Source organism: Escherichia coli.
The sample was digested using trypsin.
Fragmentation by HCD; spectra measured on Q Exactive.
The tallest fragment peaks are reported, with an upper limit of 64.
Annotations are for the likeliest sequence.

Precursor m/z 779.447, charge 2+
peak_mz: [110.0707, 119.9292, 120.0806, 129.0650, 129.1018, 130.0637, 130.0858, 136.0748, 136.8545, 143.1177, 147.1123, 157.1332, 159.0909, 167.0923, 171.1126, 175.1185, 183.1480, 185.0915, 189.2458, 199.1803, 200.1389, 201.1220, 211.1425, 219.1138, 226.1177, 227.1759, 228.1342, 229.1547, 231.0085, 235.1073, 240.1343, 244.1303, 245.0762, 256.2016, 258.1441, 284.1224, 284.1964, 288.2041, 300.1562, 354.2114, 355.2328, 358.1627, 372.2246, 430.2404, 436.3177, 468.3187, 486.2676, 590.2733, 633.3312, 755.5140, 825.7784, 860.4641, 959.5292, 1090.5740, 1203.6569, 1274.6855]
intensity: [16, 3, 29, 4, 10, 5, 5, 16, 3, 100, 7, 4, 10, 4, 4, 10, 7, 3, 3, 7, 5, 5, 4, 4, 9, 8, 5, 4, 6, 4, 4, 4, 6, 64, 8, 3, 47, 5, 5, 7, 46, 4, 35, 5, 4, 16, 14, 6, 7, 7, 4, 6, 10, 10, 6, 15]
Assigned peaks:
147.1123	y1 +K
372.2246	y3 +PQ
486.2676	y4 +N
633.3312	y5 +F
860.4641	y7 +NL
959.5292	y8 +V
1090.5740	y9 +M
1203.6569	y10 +I
1274.6855	y11 +A
171.1126	b1 +[Carbamidomethyl]-I
284.1964	b2 +L
355.2328	b3 +A
468.3187	b4 +I
129.1018	y1-H2O
130.0858	y1-NH3
258.1441	y2-NH3
354.2114	y3-H2O
143.1177	a1
256.2016	a2
200.1389	internal-NL-CO
226.1177	internal-PQ
228.1342	internal-NL
120.0806	immonium F
Candidates:
1. [Carbamidomethyl]-ILAIMVNLFNPQK, probability 0.85
Mods: carbamidomethylation on the N-terminus
Elemental formula: C72H120N18O18S
Cleavages seen: 10 of 12
Source protein: DNA-binding transcriptional repressor Mlc (mlc, P50456)
Position in protein: 325-337
Protein's organism: Escherichia coli